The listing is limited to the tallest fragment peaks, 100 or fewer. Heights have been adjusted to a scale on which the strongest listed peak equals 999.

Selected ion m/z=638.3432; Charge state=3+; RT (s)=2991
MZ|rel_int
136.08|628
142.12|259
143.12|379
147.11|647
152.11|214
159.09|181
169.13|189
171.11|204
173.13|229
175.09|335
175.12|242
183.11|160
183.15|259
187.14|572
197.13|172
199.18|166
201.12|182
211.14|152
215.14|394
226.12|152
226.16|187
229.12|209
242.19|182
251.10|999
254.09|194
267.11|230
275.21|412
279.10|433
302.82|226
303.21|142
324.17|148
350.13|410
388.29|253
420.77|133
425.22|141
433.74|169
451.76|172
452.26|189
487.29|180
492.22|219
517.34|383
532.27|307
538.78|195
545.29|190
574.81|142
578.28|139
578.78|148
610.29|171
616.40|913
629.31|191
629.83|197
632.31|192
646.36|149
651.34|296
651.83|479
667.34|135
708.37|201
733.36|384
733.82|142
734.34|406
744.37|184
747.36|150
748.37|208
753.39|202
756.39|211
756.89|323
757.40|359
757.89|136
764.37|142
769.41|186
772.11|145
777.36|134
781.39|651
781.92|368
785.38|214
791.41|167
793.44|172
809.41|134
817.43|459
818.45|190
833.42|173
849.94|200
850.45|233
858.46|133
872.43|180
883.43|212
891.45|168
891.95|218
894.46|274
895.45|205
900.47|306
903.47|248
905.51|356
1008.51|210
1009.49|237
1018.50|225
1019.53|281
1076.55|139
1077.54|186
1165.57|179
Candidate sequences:
  LTSVHENLNSW(ox)VELKK - likely, 75%
Measured neutral mass: 1912.008 Da
Peak identities: y1 = 147.11 | W immonium = 159.09 | a2 = 187.14 | b2-18 = 197.13 | b2 = 215.14 | y2 = 275.21 | SVH internal = 324.17 | y3 = 388.29 | y4 = 517.34 | y5 = 616.40 | b6 = 667.34 | y12-17^2 = 748.37 | a7 = 753.39 | y12^2 = 756.89 | y12^2+i = 757.40 | b7-17 = 764.37 | b7 = 781.39 | y14^2 = 849.94 | y15-17^2 = 891.95 | y15^2 = 900.47 | y7 = 905.51 | b9 = 1008.51 | b10-18 = 1077.54

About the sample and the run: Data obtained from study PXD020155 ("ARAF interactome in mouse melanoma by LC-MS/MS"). The analysed material came from Mus musculus. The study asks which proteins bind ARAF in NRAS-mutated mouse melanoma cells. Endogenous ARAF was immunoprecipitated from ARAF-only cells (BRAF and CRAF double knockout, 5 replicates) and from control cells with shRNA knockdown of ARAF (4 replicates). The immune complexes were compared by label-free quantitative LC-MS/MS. Sample details: strain: NRAS-mutated mouse melanoma cells; material: cultured melanoma cells; medium: HAM F-12 with 10% fetal bovine serum; extract: anti-ARAF immunoprecipitation, on-bead tryptic digest. Digestion of the proteins employed trypsin. The mass spectrometer used was Q Exactive HF-X, with HCD as the fragmentation method.